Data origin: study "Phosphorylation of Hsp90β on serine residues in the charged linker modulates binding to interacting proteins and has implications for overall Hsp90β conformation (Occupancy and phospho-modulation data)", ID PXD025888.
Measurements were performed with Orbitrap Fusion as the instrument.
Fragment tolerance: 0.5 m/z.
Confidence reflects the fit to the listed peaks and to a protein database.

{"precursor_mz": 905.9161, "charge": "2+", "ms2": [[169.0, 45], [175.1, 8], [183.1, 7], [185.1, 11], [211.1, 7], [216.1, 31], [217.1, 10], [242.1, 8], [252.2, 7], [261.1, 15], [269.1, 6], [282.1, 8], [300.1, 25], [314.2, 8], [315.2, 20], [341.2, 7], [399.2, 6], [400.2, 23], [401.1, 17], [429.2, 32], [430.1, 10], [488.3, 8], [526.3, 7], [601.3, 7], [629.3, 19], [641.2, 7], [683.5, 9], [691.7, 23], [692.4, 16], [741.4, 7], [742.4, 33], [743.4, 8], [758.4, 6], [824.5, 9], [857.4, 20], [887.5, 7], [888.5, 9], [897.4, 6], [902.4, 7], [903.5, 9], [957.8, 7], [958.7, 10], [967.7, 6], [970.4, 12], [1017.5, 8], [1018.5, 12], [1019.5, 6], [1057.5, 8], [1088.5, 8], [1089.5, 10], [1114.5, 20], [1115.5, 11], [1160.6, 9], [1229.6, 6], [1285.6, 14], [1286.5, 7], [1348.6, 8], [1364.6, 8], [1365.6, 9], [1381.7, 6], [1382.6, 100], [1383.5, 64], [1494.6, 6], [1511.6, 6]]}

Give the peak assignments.
y1 (185.1), y2 (242.1), y4 (400.2), y7 (629.3), y8 (742.4), y9 (857.4), y10 (970.4), y11 (1057.5), y12 (1114.5), y14 (1285.6), y15 (1382.6), y15²⁺ (691.7), y16 (1511.6), b2 (169.0), b3 (300.1), b4 (429.2), b5 (526.3), y15-H2O (1364.6), y15-NH3 (1365.6), y16-NH3 (1494.6), b3-H2O (282.1), b4 iso1 (430.1), y8 iso1 (743.4), y12 iso1 (1115.5), y14 iso1 (1286.5), y15 iso1 (1383.5)

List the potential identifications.
PAMEPGNGSLDLGGDSAGR(+10.01) (prob. 0.99)

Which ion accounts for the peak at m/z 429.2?
m/z 429.2 is b4: the first 4 residues (PAME), charge 1+.

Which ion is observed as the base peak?
Ion y15 is the peak at m/z 1382.6: the last 15 residues (PGNGSLDLGGDSAGR), charge 1+.

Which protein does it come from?
Heterogeneous nuclear ribonucleoprotein U (HNRNPU, Q00839), residues 51 to 69.